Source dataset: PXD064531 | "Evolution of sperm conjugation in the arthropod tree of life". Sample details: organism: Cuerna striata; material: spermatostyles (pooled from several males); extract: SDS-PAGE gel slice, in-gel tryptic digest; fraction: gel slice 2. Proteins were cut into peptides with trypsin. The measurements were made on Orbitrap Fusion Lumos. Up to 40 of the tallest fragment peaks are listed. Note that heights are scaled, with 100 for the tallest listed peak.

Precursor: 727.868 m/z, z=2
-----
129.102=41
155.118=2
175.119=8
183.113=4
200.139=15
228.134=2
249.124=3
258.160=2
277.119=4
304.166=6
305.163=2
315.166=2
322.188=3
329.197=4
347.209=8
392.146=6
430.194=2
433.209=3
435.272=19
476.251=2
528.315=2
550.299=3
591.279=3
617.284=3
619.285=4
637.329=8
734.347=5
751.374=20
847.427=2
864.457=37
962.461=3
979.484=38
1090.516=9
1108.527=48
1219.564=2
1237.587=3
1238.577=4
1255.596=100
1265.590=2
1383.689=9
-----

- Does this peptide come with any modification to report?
  No, there is none to report.

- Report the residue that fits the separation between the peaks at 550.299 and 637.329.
  The distance between the peaks is 87.030, which fits the residue mass of serine (S), 87.032.

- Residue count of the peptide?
  12 residues in total.

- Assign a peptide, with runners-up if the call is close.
  AKFEDLNSDLFR
Conf.: 0.99

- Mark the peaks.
  m/z 175.119: y1
m/z 183.113: b2-17
m/z 200.139: b2
m/z 228.134: int(LN)
m/z 249.124: int(FE-28)
m/z 277.119: int(FE)
m/z 305.163: y2-17
m/z 315.166: int(LNS)
m/z 322.188: y2
m/z 329.197: b3-18
m/z 347.209: b3
m/z 392.146: int(FED)
m/z 430.194: int(DLNS)
m/z 435.272: y3
m/z 476.251: b4
m/z 550.299: y4
m/z 591.279: b5
m/z 637.329: y5
m/z 734.347: y6-17
m/z 751.374: y6
m/z 847.427: y7-17
m/z 864.457: y7
m/z 962.461: y8-17
m/z 979.484: y8
m/z 1090.516: y9-18
m/z 1108.527: y9
m/z 1237.587: y10-18
m/z 1238.577: y10-17
m/z 1255.596: y10
m/z 1383.689: y11

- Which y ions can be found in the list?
  y1, y2, y3, y4, y5, y6, y7, y8, y9, y10 and y11.

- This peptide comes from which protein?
  Uncharacterized protein (g.27094, A0A1B6F5Q6, Cuerna arida), residues 299 to 310.

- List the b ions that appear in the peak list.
  b2, b3, b4 and b5.

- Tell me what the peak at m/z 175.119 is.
  m/z 175.119 corresponds to y1, i.e. the last residue (R), charge 1+.